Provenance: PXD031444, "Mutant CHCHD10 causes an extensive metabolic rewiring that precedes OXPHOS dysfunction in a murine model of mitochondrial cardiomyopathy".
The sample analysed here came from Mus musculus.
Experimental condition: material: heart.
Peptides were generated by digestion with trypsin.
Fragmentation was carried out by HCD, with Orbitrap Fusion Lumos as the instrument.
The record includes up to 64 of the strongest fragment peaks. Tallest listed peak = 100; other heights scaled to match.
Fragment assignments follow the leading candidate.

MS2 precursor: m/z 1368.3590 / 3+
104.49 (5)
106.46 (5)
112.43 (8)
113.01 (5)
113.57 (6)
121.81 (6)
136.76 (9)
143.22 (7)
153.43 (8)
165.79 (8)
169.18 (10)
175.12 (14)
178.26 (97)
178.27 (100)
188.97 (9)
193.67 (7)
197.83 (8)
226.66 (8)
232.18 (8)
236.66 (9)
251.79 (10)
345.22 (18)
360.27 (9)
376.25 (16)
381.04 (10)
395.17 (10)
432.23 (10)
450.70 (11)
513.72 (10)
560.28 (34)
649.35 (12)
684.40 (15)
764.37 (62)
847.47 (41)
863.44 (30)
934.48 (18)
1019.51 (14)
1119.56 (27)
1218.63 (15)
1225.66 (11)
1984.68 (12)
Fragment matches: y(1) (175.12), y(3) (345.22), b(1) (376.25), b(4) (649.35), y(6) (684.40), b(5) (764.37), y(7) (847.47), b(6) (863.44), b(7) (934.48), y(9) (1019.51), b(9) (1119.56), b(10) (1218.63)
Peptide: (tmtpro)-AEGSDVANAVLDGADC(cam)IMLSGETAK(tmtpro)GDYPLEAVR
Confidence: highly likely
Competing matches: none found
Modifications: a TMTpro tag on the N-terminus, carbamidomethylation on C16 and a TMTpro tag on K25 | Formula: C162[13C]14H286N42[15N]4O61S2 | Theoretical neutral mass: 4102.0484 Da | Share of listed intensity explained: 39% | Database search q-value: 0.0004 | Source protein: Pyruvate kinase PKM (Pkm, P52480) | Protein's organism: Mus musculus | Observed mass: 4102.055 Da | Stretches of unproven order: E2-S4, N8-A9, L11-K25, G26-D27, P29-E31, A32-V33